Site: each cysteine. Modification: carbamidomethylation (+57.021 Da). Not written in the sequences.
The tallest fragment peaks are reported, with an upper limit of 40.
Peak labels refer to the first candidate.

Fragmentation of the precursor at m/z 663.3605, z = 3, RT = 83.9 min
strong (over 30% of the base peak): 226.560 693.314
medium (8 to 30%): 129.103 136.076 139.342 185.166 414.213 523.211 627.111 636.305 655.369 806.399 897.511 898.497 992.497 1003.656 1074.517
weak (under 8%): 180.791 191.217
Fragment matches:
mz,ion
523.211,y4
655.369,b6
693.314,y6
806.399,y7
897.511,b8
992.497,y9
Best match: LKLGNELEVSVIGLGCMR
Estimated confidence: very likely
Mods: only the fixed ones
Formula: C85H150N24O26S2
Precursor mass error: +0.1 ppm
Share of listed intensity explained: 42%
Bonds covered: 6 of 17

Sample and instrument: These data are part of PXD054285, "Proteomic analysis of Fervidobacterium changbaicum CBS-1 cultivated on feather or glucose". The sample comes from Fervidobacterium changbaicum. The sample: strain: CBS-1; genome: CP026721. Proteins were cut into peptides with trypsin. Acquired on Orbitrap Exploris 480.